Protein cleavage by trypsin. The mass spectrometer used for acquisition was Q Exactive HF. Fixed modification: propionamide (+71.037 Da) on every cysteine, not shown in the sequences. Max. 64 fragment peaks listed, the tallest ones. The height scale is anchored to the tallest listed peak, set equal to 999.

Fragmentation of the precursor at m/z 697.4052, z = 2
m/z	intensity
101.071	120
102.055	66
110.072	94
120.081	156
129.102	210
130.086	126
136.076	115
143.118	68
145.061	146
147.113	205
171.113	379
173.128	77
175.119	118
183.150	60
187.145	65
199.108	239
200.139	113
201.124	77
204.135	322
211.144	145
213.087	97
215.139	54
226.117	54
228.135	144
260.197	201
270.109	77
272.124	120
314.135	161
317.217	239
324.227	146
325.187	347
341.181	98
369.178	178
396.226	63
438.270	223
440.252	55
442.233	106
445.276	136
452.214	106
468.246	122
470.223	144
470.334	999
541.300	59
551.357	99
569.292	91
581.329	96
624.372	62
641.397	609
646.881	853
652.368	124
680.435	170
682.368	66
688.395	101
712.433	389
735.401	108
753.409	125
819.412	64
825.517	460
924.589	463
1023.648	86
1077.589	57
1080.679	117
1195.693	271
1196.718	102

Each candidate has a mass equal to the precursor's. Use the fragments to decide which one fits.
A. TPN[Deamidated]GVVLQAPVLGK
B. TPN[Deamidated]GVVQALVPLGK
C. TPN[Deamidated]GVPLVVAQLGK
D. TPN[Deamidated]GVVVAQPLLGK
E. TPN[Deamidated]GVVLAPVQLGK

E.

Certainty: 0.99
Peak labels:
ion	m/z
imm. Q	101.071
y1-H2O	129.102
y1-NH3	130.086
y1	147.113
a2	171.113
b2	199.108
int VQ-CO	200.139
y2	204.135
int PN[Deamidated]	213.087
int VQ	228.135
int PN[Deamidated]G	270.109
int N[Deamidated]GV	272.124
b3	314.135
y3	317.217
int PVQ	325.187
int PN[Deamidated]GV	369.178
int APVQ	396.226
int PVQL	438.270
y4	445.276
b5-H2O	452.214
int PN[Deamidated]GVV	468.246
b5	470.223
a6	541.300
b6	569.292
int PN[Deamidated]GVVL	581.329
y6-NH3	624.372
y6	641.397
y13 2+	646.881
b7	682.368
p-H2O 2+	688.395
y7	712.433
b8-H2O	735.401
b8	753.409
y8	825.517
y9	924.589
y10	1023.648
b11	1077.589
y11	1080.679
y12	1195.693